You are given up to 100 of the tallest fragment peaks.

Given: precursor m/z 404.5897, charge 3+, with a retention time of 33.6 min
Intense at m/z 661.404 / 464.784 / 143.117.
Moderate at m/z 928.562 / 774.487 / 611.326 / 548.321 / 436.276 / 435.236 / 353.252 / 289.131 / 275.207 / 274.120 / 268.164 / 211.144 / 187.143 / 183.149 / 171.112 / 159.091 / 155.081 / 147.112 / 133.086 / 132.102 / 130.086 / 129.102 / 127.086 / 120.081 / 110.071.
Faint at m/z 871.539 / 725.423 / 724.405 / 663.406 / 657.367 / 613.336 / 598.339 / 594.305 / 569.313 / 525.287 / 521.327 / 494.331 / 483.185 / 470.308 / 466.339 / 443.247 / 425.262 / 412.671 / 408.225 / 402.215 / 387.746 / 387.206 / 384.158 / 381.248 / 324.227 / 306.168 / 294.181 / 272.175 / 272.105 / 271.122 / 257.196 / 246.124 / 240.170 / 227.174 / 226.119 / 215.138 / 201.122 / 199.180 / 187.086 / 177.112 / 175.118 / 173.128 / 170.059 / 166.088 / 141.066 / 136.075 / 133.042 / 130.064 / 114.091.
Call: GLIGPLIIC[+57.0215]KK
Estimated confidence: almost certain
Mods: carbamidomethylation on C9 | Mass error: +0.1 ppm | Bond coverage: 9 of 10 | Observed mass: 1210.747 Da | Residues the ladder does not order: G1-L2
Peak assignments: {"143.117": "a2", "464.784": "y8^2", "661.404": "y5", "548.321": "y4", "155.081": "internal GP", "436.276": "y7^2", "129.102": "y1-H2O", "183.149": "internal PL-CO", "171.112": "b2", "268.164": "internal IGP", "127.086": "internal GP-CO", "774.487": "y6", "435.236": "y3", "211.144": "internal PL", "289.131": "internal C[+57.0215]K", "147.112": "y1", "928.562": "y8", "274.120": "internal IC[+57.0215]", "275.207": "y2", "130.086": "y1-NH3", "381.248": "internal LIGP", "871.539": "y7", "199.180": "internal LI-CO", "521.327": "y9^2", "133.042": "imm(C(cam))", "324.227": "internal PLI", "387.206": "internal IIC[+57.0215]", "227.174": "internal LI", "387.746": "y6^2", "246.124": "internal IC[+57.0215]-CO", "257.196": "y2-H2O", "402.215": "internal IC[+57.0215]K"}

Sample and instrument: The material is from Homo sapiens. Sample conditions: material: urine; clinical group: healthy; extract: protein fraction (ultrafiltration retentate, digested); fraction: fraction 6; method: LC-MS/MS, Q Exactive. Fragmentation: HCD.